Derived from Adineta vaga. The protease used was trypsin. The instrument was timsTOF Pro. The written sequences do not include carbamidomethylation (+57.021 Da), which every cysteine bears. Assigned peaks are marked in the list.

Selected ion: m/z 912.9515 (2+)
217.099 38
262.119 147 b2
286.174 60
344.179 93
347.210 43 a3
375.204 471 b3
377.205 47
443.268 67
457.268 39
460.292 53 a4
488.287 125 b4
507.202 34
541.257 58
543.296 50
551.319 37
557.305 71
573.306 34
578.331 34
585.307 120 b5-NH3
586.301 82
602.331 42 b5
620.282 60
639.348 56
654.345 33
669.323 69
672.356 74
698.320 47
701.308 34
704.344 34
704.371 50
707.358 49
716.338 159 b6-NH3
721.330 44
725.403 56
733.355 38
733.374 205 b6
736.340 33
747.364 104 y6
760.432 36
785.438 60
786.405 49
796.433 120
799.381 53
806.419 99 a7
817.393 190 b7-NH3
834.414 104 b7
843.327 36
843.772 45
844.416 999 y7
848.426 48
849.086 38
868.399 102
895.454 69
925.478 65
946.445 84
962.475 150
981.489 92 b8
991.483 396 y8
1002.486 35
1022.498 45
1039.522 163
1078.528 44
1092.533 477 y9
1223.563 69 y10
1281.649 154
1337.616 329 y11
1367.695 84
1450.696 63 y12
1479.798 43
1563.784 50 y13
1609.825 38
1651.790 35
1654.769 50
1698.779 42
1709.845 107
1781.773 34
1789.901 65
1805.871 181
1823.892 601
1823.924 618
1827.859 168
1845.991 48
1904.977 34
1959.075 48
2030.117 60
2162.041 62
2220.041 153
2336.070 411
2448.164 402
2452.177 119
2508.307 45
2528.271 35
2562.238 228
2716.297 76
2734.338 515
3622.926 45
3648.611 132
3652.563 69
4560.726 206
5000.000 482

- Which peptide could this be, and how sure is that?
  FNLINMTFPSENEIR (near certain, 99%)